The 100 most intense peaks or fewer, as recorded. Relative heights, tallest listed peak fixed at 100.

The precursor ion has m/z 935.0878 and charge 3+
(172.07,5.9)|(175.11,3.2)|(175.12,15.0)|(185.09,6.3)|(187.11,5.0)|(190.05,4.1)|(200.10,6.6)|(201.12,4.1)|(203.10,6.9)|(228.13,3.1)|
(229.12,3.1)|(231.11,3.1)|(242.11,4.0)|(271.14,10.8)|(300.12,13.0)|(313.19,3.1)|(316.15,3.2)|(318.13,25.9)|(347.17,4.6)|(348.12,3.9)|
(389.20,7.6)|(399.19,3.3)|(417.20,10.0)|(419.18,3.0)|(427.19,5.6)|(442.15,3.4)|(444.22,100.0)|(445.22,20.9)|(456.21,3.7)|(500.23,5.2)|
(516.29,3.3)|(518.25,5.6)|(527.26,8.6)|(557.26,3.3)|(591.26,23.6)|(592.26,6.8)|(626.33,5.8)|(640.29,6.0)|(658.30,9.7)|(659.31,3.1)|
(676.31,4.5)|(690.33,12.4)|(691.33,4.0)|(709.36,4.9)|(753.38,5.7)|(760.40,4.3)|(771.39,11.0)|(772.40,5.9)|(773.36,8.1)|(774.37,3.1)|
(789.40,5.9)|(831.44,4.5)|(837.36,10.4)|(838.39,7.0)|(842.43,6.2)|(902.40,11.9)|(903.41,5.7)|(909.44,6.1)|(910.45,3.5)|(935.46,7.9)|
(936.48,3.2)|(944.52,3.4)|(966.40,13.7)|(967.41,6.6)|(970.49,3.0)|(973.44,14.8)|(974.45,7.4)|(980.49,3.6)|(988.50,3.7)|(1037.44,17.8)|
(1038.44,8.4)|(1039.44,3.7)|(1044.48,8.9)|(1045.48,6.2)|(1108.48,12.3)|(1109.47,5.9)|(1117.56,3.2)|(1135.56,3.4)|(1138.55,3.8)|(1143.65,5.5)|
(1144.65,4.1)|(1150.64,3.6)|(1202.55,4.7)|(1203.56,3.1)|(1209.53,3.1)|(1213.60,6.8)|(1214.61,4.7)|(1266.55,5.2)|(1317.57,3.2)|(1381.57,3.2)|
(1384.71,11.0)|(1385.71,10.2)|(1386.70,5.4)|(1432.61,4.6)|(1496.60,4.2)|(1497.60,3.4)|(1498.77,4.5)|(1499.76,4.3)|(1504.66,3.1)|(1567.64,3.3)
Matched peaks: 175.12 y1 +R, 347.17 y3 +GD, 444.22 y4 +P, 591.26 y5 +M(ox), 690.33 y6 +V, 837.36 y7 +M(ox), 966.40 y8 +E, 1037.44 y9 +A, 1108.48 y10 +A, 1209.53 y11 +T, 1266.55 y12 +G, 1381.57 y13 +D, 1496.60 y14 +D, 1567.64 y15 +A, 203.10 b2 +TT, 318.13 b3 +D, 417.20 b4 +V, 518.25 b5 +T, 676.31 b7 +GT, 789.40 b8 +I, 988.50 b10 +AQ, 1135.56 b11 +F, 427.19 y4-NH3, 527.26 y5-CH4SO, 626.33 y6-CH4SO, 773.36 y7-CH4SO, 902.40 y8-CH4SO, 973.44 y9-CH4SO, 1044.48 y10-CH4SO, 1202.55 y12-CH4SO, 1317.57 y13-CH4SO, 1432.61 y14-CH4SO, 185.09 b2-H2O, 300.12 b3-H2O, 399.19 b4-H2O, 500.23 b5-H2O, 557.26 b6-H2O, 658.30 b7-H2O, 771.39 b8-H2O, 842.43 b9-H2O, 970.49 b10-H2O, 1117.56 b11-H2O, 175.11 a2, 389.20 a4, 200.10 int AQ, 201.12 int VT, 313.19 int IAQ, 316.15 int TDV, 348.12 int AEM(ox), 445.22 y4 iso1, 592.26 y5 iso1, 659.31 b7-H2O iso1, 691.33 y6 iso1, 772.40 b8-H2O iso1, 774.37 y7-CH4SO iso1, 903.41 y8-CH4SO iso1, 967.41 y8 iso1, 974.45 y9-CH4SO iso1, 1038.44 y9 iso1, 1039.44 y9 iso2, 1045.48 y10-CH4SO iso1, 1109.47 y10 iso1, 1203.56 y12-CH4SO iso1, 1497.60 y14 iso1
Candidates: {"TTDVTGTIAQFTADDGTAAEM(ox)VM(ox)PGDR": "firm"}
Molecular formula: C114H183N31O47S2
Calculated mass: 2802.2324 Da
Observed mass: 2802.242 Da
Residues the ladder does not order: G6-T7, A9-Q10, G25-D26

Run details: Protease: trypsin. The peptides were measured on Q Exactive.